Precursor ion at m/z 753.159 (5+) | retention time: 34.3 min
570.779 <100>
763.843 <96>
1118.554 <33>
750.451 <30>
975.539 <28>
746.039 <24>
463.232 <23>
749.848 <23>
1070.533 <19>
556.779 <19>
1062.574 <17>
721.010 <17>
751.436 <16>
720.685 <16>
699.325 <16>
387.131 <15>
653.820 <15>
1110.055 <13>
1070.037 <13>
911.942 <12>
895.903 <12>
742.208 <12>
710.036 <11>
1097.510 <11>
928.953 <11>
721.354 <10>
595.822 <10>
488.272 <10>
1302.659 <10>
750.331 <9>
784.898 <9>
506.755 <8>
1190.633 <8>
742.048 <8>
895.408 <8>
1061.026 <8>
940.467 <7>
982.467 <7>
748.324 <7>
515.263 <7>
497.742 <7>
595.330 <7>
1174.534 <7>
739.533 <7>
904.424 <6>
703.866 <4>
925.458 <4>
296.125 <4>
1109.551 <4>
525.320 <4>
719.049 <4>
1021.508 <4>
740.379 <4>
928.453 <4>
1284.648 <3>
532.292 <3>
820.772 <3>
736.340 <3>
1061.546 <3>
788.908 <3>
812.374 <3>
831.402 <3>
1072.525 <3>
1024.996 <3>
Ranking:
  RRHSSVSDSQPC[Carbamidomethyl]EPPSVGTEYSQGASPQPQHQLK, probability 90%
Chemical formula: C156H245N51O56S
Theoretical neutral mass: 3760.7612 Da
Explained intensity: 61%
Stretches of unproven order: R1-D8, P11-C12, T19-E20, Y21-Q23, G24-A25, P27-Q30, H31-K34
Annotation: 463.232 -> b8²⁺ | 488.272 -> y8²⁺ | 497.742 -> b9-H2O²⁺ | 506.755 -> b9²⁺ | 525.320 -> y4 | 570.779 -> b10²⁺ | 595.822 -> y11²⁺ | 699.325 -> b12²⁺ | 746.039 -> y21³⁺ | 763.843 -> b13²⁺ | 784.898 -> y14²⁺ | 812.374 -> b14²⁺ | 895.408 -> b16-H2O²⁺ | 895.903 -> b16-NH3²⁺ | 904.424 -> b16²⁺ | 925.458 -> b8 | 928.453 -> y17²⁺ | 975.539 -> y8 | 982.467 -> b18²⁺ | 1021.508 -> y19²⁺ | 1061.026 -> y20-H2O²⁺ | 1062.574 -> y9 | 1070.037 -> y20²⁺ | 1070.533 -> y20²⁺ iso1 | 1097.510 -> b20²⁺ | 1109.551 -> y21-H2O²⁺ | 1110.055 -> y21-NH3²⁺ | 1118.554 -> y21²⁺ | 1190.633 -> y11

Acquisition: In terms of species, the sample is from Homo sapiens. Conditions of this sample: strain: U2OS; treatment: untreated; time: 0 h; extract: His10-SUMO-2 conjugate purification (denaturing). Proteolysis was carried out with trypsin. Ion dissociation was performed by HCD.